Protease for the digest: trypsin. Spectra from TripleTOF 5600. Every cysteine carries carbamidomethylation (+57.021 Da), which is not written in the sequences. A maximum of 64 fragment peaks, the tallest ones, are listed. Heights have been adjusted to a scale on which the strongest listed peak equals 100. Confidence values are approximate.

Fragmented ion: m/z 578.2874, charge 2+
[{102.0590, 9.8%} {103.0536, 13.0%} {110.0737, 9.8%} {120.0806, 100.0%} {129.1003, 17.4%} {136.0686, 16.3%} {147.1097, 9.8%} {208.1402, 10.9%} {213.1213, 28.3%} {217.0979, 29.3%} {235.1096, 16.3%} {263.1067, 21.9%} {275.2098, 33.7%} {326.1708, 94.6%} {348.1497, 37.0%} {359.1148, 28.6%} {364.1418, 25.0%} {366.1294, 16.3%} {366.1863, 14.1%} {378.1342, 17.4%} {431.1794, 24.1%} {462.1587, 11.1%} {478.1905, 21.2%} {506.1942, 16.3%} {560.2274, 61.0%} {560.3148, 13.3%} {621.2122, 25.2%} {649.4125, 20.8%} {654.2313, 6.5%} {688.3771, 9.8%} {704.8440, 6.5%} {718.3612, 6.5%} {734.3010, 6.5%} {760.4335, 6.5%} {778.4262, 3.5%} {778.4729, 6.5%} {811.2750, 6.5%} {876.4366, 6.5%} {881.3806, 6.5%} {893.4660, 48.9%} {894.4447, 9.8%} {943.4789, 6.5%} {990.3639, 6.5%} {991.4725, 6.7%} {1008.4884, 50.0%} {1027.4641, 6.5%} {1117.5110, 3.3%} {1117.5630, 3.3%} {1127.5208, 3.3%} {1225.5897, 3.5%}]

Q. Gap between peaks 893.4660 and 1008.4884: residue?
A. The gap comes to 115.0224. The residue that fits is aspartate (D), residue mass 115.0269.

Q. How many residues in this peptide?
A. 9 residues long.

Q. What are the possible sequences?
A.
1. FDDENFIKK [almost certain]

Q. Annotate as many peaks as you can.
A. immonium F (120.0806); a2 (235.1096); b2 (263.1067); y2 (275.2098); b3 (378.1342); int. DENF (506.1942); b5 (621.2122); y5 (649.4125); y6-H2O (760.4335); y7-NH3 (876.4366); b7 (881.3806); y7 (893.4660); y8-NH3 (991.4725); y8 (1008.4884)

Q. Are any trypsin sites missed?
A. After K8; 1 in total.

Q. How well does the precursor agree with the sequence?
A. The calculated value is m/z 578.2877, and the resulting error is -0.5 ppm.